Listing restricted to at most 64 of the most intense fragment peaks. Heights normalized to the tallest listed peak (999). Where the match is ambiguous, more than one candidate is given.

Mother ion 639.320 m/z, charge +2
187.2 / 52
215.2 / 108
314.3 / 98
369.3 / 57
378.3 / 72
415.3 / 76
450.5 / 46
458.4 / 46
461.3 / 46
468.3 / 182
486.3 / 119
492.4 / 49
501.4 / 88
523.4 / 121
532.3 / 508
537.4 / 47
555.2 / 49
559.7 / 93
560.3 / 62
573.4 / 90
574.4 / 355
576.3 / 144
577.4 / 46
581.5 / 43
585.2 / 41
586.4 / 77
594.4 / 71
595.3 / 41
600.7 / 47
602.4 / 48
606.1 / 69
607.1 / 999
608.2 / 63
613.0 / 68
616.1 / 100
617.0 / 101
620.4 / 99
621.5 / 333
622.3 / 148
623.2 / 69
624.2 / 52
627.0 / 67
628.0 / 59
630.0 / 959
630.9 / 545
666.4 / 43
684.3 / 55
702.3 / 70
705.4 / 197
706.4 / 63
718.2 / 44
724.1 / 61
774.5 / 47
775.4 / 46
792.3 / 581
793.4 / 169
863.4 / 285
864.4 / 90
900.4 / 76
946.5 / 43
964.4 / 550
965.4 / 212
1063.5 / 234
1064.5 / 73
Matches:
#1 TLVTASEDNTAR: firm, 99%
Modifications: none
Molecular formula: C51H88N16O22
Calculated mass: 1276.6259 Da
Cleavages seen: 7 of 11
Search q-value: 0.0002
Observed mass: 1276.625 Da
Order not fixed by the main ion series: T1-L2, N9-R12
Ion assignments: a2 at 187.2, b2 at 215.2, b3 at 314.3, b4 at 415.3, a5 at 458.4, y4 at 461.3, b5-H2O at 468.3, b5 at 486.3, y10-H2O++ at 523.4, y10++ at 532.3, b6-H2O at 555.2, b6 at 573.4, y5 at 576.3, y5 13C at 577.4, prec-H2O++ at 630.0, b7-H2O at 684.3, b7 at 702.3, y6 at 705.4, y6 13C at 706.4, y7 at 792.3, y7 13C at 793.4, y8 at 863.4, y8 13C at 864.4, y9-H2O at 946.5, y9 at 964.4, y9 13C at 965.4, y10 at 1063.5, y10 13C at 1064.5

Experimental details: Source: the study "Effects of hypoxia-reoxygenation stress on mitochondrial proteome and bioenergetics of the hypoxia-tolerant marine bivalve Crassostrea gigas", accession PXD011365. The sample was obtained from Magallana gigas. The sample was digested using trypsin. Low-resolution MS/MS; allow 0.5 m/z on fragment masses.